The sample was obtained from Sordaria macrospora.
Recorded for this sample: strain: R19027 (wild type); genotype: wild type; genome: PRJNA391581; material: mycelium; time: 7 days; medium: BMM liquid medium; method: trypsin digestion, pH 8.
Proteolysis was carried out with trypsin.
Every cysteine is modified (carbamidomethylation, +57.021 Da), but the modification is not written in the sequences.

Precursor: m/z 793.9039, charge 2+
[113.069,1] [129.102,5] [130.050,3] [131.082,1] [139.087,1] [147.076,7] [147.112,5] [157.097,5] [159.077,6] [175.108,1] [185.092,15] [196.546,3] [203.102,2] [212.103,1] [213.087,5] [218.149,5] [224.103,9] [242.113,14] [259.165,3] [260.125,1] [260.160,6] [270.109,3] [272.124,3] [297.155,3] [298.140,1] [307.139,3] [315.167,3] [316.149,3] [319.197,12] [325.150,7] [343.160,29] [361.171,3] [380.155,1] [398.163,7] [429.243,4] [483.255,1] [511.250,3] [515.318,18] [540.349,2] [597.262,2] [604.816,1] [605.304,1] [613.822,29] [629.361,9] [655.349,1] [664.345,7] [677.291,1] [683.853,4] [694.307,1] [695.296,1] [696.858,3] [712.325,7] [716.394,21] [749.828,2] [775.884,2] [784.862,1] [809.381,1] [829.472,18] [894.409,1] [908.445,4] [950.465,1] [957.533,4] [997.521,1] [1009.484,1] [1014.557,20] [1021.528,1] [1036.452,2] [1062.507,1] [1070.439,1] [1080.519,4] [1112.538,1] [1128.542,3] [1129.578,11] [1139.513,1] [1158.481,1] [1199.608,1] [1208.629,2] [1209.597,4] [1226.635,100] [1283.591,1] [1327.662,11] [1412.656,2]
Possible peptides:
- ASTTPDGQLSNPVTAK - 0.99
Mods: none; Chemical formula: C66H111N19O26; Theoretical neutral mass: 1585.7948 Da; Error: -1.0 ppm; Protein: Dipeptidyl-peptidase V (SMACR_04565, A0A8S9A5Q7); Location: 171-186; Species: Sordaria macrospora; Precursor neutral mass: 1585.793 Da; Order not shown by the fragments: A1-S2, P12-V13
Peak annotations: y1-H2O = 129.102 | a2 = 131.082 | y1 = 147.112 | b2 = 159.077 | internal TT-CO = 175.108 | internal PD-CO = 185.092 | internal TT = 203.102 | internal NP = 212.103 | internal PD = 213.087 | y2 = 218.149 | b3-H2O = 242.113 | b3 = 260.125 | internal PDG = 270.109 | internal LSN-H2O = 297.155 | internal LSN = 315.167 | y3 = 319.197 | b4-H2O = 343.160 | b4 = 361.171 | internal PDGQL = 511.250 | y5 = 515.318 | y12-H2O(2+) = 604.816 | y12-NH3(2+) = 605.304 | y12(2+) = 613.822 | y6 = 629.361 | y13(2+) = 664.345 | y7 = 716.394 | y8 = 829.472 | y9 = 957.533 | y10-NH3 = 997.521 | y10 = 1014.557 | y11 = 1129.578 | y12-H2O = 1208.629 | y12-NH3 = 1209.597 | y12 = 1226.635